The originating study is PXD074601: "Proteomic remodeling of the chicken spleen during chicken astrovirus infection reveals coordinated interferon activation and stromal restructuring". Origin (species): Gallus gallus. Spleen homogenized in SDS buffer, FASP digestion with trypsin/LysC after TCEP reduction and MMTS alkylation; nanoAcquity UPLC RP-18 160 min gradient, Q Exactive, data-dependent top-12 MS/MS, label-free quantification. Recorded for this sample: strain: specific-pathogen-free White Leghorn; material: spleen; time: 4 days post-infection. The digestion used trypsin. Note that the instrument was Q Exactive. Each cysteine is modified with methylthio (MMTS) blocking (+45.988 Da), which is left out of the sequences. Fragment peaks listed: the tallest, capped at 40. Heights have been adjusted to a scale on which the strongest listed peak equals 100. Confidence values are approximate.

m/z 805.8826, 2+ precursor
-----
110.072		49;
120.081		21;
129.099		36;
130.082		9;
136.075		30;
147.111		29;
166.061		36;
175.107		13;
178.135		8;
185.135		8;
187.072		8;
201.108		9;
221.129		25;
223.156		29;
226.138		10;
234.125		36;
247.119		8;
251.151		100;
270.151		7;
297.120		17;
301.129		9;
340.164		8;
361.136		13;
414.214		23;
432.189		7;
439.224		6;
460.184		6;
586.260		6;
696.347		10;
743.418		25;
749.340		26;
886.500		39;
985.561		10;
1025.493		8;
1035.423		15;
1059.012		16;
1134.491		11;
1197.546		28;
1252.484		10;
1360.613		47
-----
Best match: LHYGDLTDSTCLVK - 0.99
Precursor error: +1.6 ppm; Intensity explained: 50%; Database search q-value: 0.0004
Peak assignments:
-----
110.072		49 (imm(H));
120.081		21 (?);
129.099		36 (?);
130.082		9 (?);
136.075		30 (imm(Y));
147.111		29 (y1);
166.061		36 (?);
175.107		13 (?);
178.135		8 (?);
185.135		8 (?);
187.072		8 (?);
201.108		9 (?);
221.129		25 (?);
223.156		29 (a2);
226.138		10 (?);
234.125		36 (?);
247.119		8 (?);
251.151		100 (b2);
270.151		7 (?);
297.120		17 (?);
301.129		9 (int(HY));
340.164		8 (?);
361.136		13 (?);
414.214		23 (b3);
432.189		7 (?);
439.224		6 (?);
460.184		6 (?);
586.260		6 (b5);
696.347		10 (y6);
743.418		25 (?);
749.340		26 (y13 2+);
886.500		39 (?);
985.561		10 (?);
1025.493		8 (y9);
1035.423		15 (?);
1059.012		16 (?);
1134.491		11 (?);
1197.546		28 (y11);
1252.484		10 (b11);
1360.613		47 (y12)
-----